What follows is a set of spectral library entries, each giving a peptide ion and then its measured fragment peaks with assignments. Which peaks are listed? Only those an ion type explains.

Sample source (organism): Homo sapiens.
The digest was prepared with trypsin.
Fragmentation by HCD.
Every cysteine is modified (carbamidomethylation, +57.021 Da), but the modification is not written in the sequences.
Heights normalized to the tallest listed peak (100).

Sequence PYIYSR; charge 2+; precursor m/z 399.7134
  136.076 [49] = immonium Y
  158.093 [5] = y1-17
  175.120 [18] = y1
  233.130 [66] = a2
  245.125 [7] = y2-17
  249.161 [10] = internal-YI-28
  251.104 [1] = internal-YS
  261.125 [26] = b2
  262.152 [4] = y2
  277.156 [6] = internal-YI
  408.190 [9] = y3-17
  425.216 [36] = y3
  440.217 [1] = internal-YIY
  520.294 [1] = y4-18
  521.273 [2] = y4-17
  538.301 [100] = y4
  683.361 [2] = y5-18
  701.365 [92] = y5
Posterior probability: 99%